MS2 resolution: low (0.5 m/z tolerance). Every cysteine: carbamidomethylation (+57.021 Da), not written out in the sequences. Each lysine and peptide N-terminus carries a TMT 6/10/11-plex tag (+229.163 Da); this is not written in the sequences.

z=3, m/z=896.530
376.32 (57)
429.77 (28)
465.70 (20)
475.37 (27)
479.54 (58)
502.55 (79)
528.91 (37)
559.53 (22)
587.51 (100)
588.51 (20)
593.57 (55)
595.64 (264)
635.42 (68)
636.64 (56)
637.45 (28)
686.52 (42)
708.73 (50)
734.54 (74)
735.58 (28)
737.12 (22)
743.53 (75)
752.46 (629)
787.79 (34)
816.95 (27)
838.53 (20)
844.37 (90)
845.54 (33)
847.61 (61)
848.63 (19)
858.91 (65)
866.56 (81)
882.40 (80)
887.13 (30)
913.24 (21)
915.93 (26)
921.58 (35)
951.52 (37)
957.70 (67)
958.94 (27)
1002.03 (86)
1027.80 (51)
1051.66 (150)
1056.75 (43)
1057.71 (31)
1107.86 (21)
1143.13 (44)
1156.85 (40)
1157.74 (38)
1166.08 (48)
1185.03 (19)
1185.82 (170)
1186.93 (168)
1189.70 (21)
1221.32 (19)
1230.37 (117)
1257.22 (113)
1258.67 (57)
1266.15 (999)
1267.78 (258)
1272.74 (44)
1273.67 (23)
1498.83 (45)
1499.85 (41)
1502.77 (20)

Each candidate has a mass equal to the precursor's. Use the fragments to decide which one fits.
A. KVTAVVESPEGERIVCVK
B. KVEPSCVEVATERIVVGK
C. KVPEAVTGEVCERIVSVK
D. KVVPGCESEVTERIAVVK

KVTAVVESPEGERIVCVK (A).

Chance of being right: 99%
Fragment ions:
- y1, 376.32
- y2, 475.37
- b5++, 479.54
- y6++, 502.55
- b6++, 528.91
- a1, 559.53
- b1, 587.51
- b1 isotope, 588.51
- b7++, 593.57
- y8++, 595.64
- y3, 635.42
- b2, 686.52
- y4, 734.54
- y4 isotope, 735.58
- y5, 847.61
- y5 isotope, 848.63
- b5, 957.70
- y16++, 1002.03
- b6, 1056.75
- b6 isotope, 1057.71
- b17++, 1156.85
- b7, 1185.82
- y8, 1189.70
- b8, 1272.74
- b8 isotope, 1273.67
- b10, 1498.83
- b10 isotope, 1499.85